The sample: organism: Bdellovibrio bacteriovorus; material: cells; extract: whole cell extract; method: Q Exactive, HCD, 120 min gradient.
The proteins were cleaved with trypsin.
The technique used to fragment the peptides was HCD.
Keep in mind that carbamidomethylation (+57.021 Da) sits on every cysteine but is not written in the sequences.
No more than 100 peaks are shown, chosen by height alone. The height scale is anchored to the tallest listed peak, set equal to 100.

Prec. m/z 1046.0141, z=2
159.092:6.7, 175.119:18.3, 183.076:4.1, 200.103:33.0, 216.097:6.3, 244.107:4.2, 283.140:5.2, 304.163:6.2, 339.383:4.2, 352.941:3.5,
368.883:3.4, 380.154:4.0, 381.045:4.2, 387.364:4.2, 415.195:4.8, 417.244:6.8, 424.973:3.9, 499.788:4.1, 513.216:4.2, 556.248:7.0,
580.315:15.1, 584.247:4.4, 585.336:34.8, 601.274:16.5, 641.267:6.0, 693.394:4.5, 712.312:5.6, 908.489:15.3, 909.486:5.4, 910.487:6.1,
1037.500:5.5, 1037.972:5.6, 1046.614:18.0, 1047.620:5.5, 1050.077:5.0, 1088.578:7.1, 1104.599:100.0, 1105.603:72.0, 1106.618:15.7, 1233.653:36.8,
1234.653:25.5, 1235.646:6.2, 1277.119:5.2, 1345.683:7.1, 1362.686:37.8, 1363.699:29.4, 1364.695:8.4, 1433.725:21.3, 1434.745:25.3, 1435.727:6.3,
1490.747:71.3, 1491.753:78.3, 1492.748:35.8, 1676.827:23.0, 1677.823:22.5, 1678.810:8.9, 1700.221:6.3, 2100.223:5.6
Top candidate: AQTNWGAEEPVSQLYIER (prob. 99%)
Chemical formula: C92H139N25O31 | Calculated mass: 2090.0069 Da | Precursor mass error: +3.2 ppm | Matched intensity: 80% | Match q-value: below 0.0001
Labelled peaks:
159.092,imm W
175.119,y1+
183.076,b2-NH3+
200.103,b2+
216.097,TN internal
244.107,WG internal
283.140,b3-H2O+
304.163,y2+
415.195,b4+
417.244,y3+
580.315,y4+
584.247,b5-NH3+
601.274,b5+
641.267,b6-NH3+
693.394,y5+
712.312,b7-NH3+
908.489,y7+
909.486,y7+ iso1
910.487,y7+ iso2
1037.500,p-NH3++
1104.599,y9+
1105.603,y9+ iso1
1233.653,y10+
1234.653,y10+ iso1
1235.646,y10+ iso2
1345.683,y11-NH3+
1362.686,y11+
1363.699,y11+ iso1
1364.695,y11+ iso2
1433.725,y12+
1490.747,y13+
1491.753,y13+ iso1
1492.748,y13+ iso2
1676.827,y14+
1677.823,y14+ iso1